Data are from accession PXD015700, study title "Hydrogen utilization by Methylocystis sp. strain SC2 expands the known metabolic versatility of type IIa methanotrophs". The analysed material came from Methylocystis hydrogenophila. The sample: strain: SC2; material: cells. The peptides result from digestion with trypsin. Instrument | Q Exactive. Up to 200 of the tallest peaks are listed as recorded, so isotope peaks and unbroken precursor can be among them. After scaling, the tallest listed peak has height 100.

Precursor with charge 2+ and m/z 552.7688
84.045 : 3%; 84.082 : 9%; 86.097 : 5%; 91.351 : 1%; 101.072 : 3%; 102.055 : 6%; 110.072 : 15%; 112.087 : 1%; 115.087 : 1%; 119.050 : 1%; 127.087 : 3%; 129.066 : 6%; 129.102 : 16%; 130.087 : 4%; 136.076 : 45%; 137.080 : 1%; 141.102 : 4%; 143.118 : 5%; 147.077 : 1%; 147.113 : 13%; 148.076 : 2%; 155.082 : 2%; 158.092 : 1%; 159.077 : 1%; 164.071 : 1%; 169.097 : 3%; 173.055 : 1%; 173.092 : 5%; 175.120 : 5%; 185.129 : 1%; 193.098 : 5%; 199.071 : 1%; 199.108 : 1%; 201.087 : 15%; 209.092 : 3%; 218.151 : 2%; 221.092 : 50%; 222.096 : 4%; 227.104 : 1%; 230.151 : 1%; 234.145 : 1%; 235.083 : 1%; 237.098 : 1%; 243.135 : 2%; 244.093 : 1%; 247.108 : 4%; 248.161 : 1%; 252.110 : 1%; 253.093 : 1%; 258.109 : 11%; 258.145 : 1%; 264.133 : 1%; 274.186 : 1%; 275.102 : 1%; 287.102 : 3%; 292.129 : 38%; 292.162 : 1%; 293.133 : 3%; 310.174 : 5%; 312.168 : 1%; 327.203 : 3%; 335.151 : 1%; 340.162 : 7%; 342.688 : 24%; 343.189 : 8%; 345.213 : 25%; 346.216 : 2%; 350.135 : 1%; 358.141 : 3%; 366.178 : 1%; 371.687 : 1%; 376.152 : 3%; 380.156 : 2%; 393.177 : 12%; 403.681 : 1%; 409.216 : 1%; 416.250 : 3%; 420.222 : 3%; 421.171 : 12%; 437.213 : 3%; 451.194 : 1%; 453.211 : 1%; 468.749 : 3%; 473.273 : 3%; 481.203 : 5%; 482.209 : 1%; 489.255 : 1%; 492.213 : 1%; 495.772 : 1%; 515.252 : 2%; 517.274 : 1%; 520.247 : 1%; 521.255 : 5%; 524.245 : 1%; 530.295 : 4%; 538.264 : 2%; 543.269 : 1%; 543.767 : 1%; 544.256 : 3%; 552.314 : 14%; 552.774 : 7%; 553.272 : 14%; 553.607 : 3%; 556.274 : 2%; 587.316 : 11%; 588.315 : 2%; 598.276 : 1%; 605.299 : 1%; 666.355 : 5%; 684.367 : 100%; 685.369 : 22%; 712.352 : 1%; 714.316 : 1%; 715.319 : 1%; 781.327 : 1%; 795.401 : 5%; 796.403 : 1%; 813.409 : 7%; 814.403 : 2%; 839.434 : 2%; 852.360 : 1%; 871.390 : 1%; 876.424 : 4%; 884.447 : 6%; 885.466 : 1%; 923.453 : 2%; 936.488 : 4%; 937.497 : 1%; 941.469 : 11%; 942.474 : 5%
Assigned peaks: 684.367 is y8; 221.092 is b2; 136.076 is Imm-Y; 292.129 is b3; 345.213 is y3; 342.688 is y8^2+; 685.369 is y8 13C; 129.102 is y1-H2O; 201.087 is AE internal; 147.113 is y1; 393.177 is a4; 421.171 is b4; 941.469 is y11; 258.109 is GAE internal; 587.316 is y7; 84.082 is Imm-K-NH3; 343.189 is y8^2+ 13C; 813.409 is y9; 340.162 is PGGGA internal; 884.447 is y10; 102.055 is Imm-E; 129.066 is GA internal; 193.098 is a2; 795.401 is y9-H2O; 173.092 is AE-CO internal; 666.355 is y8-H2O; 942.474 is y11 13C; 130.087 is y1-NH3; 530.295 is y6; 141.102 is AP-CO internal; 222.096 is b2 13C; 101.072 is GA-CO internal; 84.045 is Imm-E-H2O; 293.133 is b3 13C; 544.256 is precursor-NH3^2+; 169.097 is AP internal; 327.203 is y3-H2O; 437.213 is PGGGAP internal; 209.092 is EP-H2O internal; 127.087 is PG-CO internal; 473.273 is y5; 416.250 is y4; 923.453 is y11-H2O; 155.082 is PG internal; 346.216 is y3 13C; 588.315 is y7 13C; 796.403 is y9-H2O 13C; 137.080 is Imm-Y 13C; 543.767 is precursor-H2O^2+; 227.104 is EP internal; 230.151 is y2-H2O; 199.108 is PT internal; 248.161 is y2; 264.133 is a3
Candidates:
1. YGAEPGGGAPTK, 99%
Calculated mass: 1103.5247 Da; Precursor mass error: -1.5 ppm; Explained intensity: 76%; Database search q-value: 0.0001; Source protein: (2Fe-2S) ferredoxin (fdx, A0A9W6GRA1); Neutral mass: 1103.523 Da; Order not shown by the fragments: none